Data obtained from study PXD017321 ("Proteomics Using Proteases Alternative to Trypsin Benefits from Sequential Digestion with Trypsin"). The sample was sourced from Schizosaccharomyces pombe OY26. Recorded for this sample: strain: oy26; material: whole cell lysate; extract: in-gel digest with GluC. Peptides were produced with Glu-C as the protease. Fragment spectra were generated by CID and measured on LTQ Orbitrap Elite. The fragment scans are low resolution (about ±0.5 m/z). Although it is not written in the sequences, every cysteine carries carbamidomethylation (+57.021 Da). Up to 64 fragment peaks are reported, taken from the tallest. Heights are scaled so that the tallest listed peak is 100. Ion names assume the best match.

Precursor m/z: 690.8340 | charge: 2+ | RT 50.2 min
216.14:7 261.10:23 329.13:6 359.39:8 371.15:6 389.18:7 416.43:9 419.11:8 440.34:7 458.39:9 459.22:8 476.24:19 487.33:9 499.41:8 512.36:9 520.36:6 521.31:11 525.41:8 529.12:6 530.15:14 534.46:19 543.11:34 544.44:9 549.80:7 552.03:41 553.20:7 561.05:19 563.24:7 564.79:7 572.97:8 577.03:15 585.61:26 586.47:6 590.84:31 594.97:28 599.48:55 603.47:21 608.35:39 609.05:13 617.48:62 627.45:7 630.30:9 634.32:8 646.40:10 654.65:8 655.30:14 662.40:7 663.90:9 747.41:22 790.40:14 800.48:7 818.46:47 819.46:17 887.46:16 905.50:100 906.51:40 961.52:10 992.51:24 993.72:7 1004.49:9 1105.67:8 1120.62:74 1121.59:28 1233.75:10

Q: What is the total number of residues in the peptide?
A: Length: 13 residues.

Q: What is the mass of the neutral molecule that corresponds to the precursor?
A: Using (m/z − 1.00728) × 2, the mass is 1379.653 Da.

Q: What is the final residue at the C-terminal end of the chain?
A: That is glutamate (E).

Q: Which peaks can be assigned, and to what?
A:
261.10  y2
389.18  y3
563.24  y5
634.32  y6
790.40  y7
905.50  y8
1004.49  y9
1105.67  y10
747.41  b7
818.46  b8
992.51  b10
1120.62  b11
561.05  b11++
1233.75  b12
617.48  b12++
371.15  y3-H2O
544.44  y10-H2O++
594.97  y11-H2O++
800.48  b8-H2O
458.39  b5-H2O or y4-H2O
476.24  y4 or b5
887.46  b9-H2O or y8-H2O
819.46  b8 M+1
906.51  y8 M+1
1121.59  b11 M+1

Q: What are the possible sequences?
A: SSTTVDRASSQLE 0.99

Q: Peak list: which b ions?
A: b7, b8, b10, b11 and b12.

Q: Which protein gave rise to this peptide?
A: COPII coat assembly protein sec16 (sec16, O14029), residues 307 to 319.